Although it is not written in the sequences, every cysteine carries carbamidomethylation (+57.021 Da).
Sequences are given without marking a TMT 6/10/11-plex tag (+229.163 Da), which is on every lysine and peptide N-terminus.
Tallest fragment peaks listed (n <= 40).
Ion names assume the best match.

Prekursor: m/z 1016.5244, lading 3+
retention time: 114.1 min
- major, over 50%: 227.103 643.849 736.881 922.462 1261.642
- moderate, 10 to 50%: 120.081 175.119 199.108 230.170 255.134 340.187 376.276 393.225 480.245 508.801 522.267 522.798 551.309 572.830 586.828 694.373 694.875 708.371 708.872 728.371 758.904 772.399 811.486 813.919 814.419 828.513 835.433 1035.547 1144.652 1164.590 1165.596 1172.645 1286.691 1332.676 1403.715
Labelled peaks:
y_1: 175.119
y_3: 393.225
y_4: 522.267
y_7: 835.433
y_8: 922.462
y_9: 1035.547
y_10: 1164.590
y_11: 1261.642
y_12: 1332.676
y_13: 1403.715
b_5: 828.513
b_7++: 522.798
b_8++: 551.309
b_9: 1172.645
b_9++: 586.828
b_10: 1286.691
b_10++: 643.849
b_11++: 708.371
b_12++: 736.881
b_13++: 772.399
b_5-NH3: 811.486
b_12-NH3++: 728.371
b_14-H2O++: 813.919
a_9: 1144.652
internal PE-CO: 199.108
internal PE: 227.103
internal PEL: 340.187
F immonium: 120.081
tag ion: 230.170
b_11++ isotope: 708.872
b_14-H2O++ isotope: 814.419
y_10 isotope: 1165.596
Top candidate: RLSLESEGANEGATAAPELSALEEAFR, firm
Formula: C127[13C]4H212N35[15N]O47 | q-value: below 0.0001 | Protein match: Tubulin polymerization-promoting protein (Tppp, Q7TQD2) | Protein positions: 29-55 | Protein's organism: Mus musculus | Observed mass: 3046.551 Da | Stretches of unproven order: R1-E5, S6-E7, A21-E23, A25-F26

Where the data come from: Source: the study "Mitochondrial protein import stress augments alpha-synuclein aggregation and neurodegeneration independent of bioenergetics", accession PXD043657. The sample was obtained from Mus musculus. Conditions of this sample: material: spinal cord, Triton X-100 insoluble fraction; extract: 0.5% Triton X-100 insoluble fraction. Proteolysis was carried out with trypsin. Acquisition instrument: Orbitrap Fusion Lumos.